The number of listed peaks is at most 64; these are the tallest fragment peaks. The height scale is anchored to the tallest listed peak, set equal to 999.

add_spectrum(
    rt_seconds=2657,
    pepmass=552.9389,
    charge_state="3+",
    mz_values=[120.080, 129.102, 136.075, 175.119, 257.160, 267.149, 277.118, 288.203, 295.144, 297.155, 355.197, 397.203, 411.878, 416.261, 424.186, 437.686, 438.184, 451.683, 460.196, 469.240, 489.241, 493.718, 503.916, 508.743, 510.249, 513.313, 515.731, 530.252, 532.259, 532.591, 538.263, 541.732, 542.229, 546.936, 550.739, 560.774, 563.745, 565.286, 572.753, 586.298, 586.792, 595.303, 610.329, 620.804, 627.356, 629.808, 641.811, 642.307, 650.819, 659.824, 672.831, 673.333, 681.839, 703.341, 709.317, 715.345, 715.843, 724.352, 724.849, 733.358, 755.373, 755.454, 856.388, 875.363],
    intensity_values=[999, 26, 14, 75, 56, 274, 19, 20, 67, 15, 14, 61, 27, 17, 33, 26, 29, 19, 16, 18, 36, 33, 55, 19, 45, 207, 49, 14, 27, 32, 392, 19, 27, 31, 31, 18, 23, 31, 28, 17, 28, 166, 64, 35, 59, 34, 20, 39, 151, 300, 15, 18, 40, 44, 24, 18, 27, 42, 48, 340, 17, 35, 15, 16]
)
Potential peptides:
- FFEITPEKNPQLR, carrying a calcium ion in place of two protons (+37.947 Da) at an undetermined site - very likely
Observed mass: 1655.795 Da
Explained peaks: immonium F (120.080), y1 (175.119), y4++ (257.160), a2 (267.149), int. FE (277.118), y2 (288.203), b2 (295.144), y10+++ (411.878), y3 (416.261), b3 (424.186), y12+++ (503.916), y8++ (510.249), y4 (513.313), b8++ (515.731), precursor-H2O+++ (546.936), y9++ (560.774), b9-H2O++ (563.745), b9++ (572.753), y5-NH3 (610.329), y5 (627.356), y11-H2O++ (672.831), y11-H2O++ 13C (673.333), y11++ (681.839), y12++ (755.373), y6 (755.454)

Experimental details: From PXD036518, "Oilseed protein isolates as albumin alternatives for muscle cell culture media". Alkaline extraction (pH 12.5), acid precipitation (pH 4.5), resolubilization at pH 7.2, 3 kDa ultrafiltration; DTT/IAA, S-trap trypsin digestion; nanoLC C18 100-min gradient, Orbitrap Exploris 480 DDA. Enzyme used for proteolysis: trypsin. The peptide ions were fragmented by HCD; the mass spectrometer was Orbitrap Exploris 480.